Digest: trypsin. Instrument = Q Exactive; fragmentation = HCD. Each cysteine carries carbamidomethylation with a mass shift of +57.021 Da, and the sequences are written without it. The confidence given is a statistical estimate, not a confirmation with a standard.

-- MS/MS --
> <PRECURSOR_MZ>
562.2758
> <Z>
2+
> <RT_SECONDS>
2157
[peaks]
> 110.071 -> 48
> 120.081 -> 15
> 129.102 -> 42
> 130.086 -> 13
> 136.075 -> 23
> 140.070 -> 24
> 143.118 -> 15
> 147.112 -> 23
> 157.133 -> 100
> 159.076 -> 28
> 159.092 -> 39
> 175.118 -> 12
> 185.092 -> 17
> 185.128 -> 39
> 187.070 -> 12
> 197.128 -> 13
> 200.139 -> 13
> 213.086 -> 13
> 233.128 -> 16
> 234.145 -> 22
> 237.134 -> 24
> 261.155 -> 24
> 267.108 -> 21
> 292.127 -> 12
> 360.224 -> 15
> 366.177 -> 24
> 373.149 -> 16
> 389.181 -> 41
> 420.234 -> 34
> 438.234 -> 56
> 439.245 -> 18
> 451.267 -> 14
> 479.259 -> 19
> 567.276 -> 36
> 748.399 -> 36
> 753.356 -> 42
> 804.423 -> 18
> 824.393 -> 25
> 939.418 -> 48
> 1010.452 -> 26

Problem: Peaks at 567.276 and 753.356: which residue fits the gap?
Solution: That is a gap of 186.080, so it matches tryptophan (W) (residue mass 186.079).

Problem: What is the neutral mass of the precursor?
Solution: 1122.537 Da, which is the difference m/z − 1.00728 multiplied by 2.

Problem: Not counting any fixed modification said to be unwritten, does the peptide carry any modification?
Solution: Yes, the peptide carries deamidation on N3.

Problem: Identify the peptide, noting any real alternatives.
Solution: LAN[+0.9840]AWEGFSK
Reliability: almost certain, 99%

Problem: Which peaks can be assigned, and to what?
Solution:
* 120.081 = F immonium
* 129.102 = y1-18
* 130.086 = y1-17
* 147.112 = y1
* 157.133 = a2
* 159.076 = AN[+0.9840]-28 internal
* 159.092 = W immonium
* 185.128 = b2
* 187.070 = AN[+0.9840] internal
* 234.145 = y2
* 292.127 = GFS internal
* 373.149 = N[+0.9840]AW internal
* 438.234 = y4
* 567.276 = y5
* 753.356 = y6
* 824.393 = y7
* 939.418 = y8
* 1010.452 = y9

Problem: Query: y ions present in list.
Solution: y1, y2, y4, y5, y6, y7, y8 and y9.

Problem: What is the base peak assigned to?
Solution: Ion: a2. m/z: 157.133. Corresponds to the first 2 residues (LA), charge 1+, minus CO.

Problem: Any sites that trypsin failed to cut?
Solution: No.

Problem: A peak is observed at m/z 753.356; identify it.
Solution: m/z 753.356 corresponds to y6, i.e. the last 6 residues (WEGFSK), charge 1+.